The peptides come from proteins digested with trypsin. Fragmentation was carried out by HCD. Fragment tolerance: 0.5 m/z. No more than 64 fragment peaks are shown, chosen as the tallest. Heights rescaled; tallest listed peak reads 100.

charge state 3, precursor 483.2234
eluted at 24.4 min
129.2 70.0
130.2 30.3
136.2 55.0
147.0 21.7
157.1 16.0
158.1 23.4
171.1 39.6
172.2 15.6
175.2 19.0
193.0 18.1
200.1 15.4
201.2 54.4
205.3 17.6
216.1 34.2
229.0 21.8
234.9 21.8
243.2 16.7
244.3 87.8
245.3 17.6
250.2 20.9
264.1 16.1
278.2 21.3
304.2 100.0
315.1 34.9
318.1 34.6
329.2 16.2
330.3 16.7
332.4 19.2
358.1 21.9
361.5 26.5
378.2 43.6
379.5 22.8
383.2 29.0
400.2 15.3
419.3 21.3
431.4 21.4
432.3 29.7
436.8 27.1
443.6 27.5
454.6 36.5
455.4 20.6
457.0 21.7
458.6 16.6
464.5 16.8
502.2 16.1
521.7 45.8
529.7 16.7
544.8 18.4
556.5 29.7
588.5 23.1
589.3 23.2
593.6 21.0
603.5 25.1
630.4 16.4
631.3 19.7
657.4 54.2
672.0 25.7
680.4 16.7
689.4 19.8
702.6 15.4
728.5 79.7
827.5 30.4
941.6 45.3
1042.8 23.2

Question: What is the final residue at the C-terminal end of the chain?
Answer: Arginine (R)

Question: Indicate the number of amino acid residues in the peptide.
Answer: Peptide length = 13 residues.

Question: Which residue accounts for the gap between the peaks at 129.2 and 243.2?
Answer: The gap comes to 114.0. The residue that fits is asparagine (N), residue mass 114.0.

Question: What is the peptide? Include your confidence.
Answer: AGNYTNVATHDER
Certainty: 0.99

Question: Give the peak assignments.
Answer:
m/z 129.2: b2
m/z 136.2: imm Y
m/z 175.2: y1
m/z 243.2: b3
m/z 304.2: y2
m/z 329.2: y5 2+
m/z 419.3: y3
m/z 521.7: y9 2+
m/z 556.5: y4
m/z 603.5: y10 2+
m/z 657.4: y5
m/z 728.5: y6
m/z 827.5: y7
m/z 941.6: y8

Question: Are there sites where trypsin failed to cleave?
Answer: It has none.

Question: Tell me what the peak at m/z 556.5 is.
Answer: The ion observed at m/z 556.5 is y4. It represents the last 4 residues (HDER), charge 1+.

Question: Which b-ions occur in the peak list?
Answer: b2 and b3.